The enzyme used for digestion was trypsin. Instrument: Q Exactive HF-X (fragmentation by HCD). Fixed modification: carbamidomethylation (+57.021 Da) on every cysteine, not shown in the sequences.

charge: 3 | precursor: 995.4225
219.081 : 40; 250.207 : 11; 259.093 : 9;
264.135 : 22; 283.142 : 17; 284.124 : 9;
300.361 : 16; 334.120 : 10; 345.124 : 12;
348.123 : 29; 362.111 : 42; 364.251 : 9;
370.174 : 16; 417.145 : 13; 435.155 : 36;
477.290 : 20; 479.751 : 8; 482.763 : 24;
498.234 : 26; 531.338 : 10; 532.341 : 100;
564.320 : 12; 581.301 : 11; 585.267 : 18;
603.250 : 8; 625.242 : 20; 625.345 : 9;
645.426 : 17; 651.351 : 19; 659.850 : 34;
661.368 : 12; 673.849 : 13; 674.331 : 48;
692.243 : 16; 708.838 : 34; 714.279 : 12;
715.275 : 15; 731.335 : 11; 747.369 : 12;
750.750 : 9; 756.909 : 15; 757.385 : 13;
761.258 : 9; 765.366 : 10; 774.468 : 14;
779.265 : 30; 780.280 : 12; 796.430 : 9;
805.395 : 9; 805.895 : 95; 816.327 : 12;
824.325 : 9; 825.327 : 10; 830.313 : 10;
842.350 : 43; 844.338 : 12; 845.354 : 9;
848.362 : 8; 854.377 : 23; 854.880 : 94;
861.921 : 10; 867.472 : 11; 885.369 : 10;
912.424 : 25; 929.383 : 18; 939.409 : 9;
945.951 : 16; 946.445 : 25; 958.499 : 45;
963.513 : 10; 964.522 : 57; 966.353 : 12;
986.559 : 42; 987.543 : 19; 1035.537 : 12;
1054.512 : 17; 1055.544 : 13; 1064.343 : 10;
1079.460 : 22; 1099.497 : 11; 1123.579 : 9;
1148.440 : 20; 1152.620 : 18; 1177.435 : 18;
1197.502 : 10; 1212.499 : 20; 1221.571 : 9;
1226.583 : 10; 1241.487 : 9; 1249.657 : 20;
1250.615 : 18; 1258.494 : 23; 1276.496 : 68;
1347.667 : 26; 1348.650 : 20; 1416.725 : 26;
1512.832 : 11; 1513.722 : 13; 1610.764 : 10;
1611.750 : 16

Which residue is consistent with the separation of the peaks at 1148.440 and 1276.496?
The gap amounts to 128.056; the matching residue is glutamine (Q) at residue mass 128.059.

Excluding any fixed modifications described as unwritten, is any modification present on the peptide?
Yes, list oxidation on M1, phosphorylation on S15, phosphorylation on S18 and a SILAC label on K27.

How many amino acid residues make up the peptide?
It has 27 residues.

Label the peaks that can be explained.
b2 at 219.081, y2 at 250.207, internal PAN at 283.142, b3-64 at 284.124, internal SPC at 345.124, b3 at 348.123, internal PPS(+79.97) at 362.111, y3 at 364.251, internal PSGQ at 370.174, b4-18 at 417.145, b4 at 435.155, internal PSGQQ at 498.234, y5 at 532.341, y12-98^2 at 625.345, y6 at 645.426, y12^2 at 674.331, b6 at 692.243, y13-98^2 at 708.838, b7-64 at 715.275, b7-18 at 761.258, y7 at 774.468, b7 at 779.265, y15-98^2 at 805.895, y15^2 at 854.880, y9 at 986.559, y20-98^2 at 1054.512, b11 at 1148.440, y11-98 at 1152.620, b12-64 at 1212.499, y11 at 1250.615, b12-18 at 1258.494, b12 at 1276.496, y12 at 1347.667, y14-98 at 1513.722, y15-98 at 1610.764

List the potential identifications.
M(+15.99)AESPCSPSGQQPPS(+79.97)PPS(+79.97)PDELPANVK(+4.03)
Match probability: 99%